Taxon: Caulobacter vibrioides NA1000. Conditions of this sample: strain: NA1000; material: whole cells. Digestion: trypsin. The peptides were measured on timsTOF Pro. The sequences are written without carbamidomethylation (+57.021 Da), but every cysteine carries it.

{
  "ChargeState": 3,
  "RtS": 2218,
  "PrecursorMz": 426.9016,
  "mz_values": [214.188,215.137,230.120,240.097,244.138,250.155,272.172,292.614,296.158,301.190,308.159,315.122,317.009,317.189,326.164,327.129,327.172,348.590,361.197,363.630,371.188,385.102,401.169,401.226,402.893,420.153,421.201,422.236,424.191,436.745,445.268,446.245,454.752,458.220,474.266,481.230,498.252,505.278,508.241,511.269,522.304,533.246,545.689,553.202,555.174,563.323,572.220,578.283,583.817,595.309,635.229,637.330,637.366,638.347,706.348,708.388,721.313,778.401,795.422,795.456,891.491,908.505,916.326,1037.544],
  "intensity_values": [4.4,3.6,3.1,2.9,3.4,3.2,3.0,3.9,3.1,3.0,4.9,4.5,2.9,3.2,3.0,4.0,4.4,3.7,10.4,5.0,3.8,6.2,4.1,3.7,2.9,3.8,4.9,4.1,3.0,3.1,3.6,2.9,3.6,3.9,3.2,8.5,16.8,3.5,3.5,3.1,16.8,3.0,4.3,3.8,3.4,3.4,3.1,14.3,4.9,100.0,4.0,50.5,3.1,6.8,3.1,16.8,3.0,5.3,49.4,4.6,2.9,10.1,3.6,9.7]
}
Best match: LGAEISLPHWR [0.99]
Formula: C59H91N17O15 | Monoisotopic mass: 1277.6881 Da | Error: -4.0 ppm | Protein: Translocation and assembly module subunit TamA (CCNA_01675, A0A0H3C7Z3) | Residues: 316-326
Peak assignments:
- 361.197: y2 +WR
- 498.252: y3 +H
- 595.309: y4 +P
- 708.388: y5 +L
- 795.422: y6 +S
- 908.505: y7 +I
- 454.752: y7++
- 1037.544: y8 +E
- 371.188: b4
- 481.230: y3-NH3
- 578.283: y4-NH3
- 778.401: y6-NH3
- 891.491: y7-NH3
- 446.245: y7-NH3++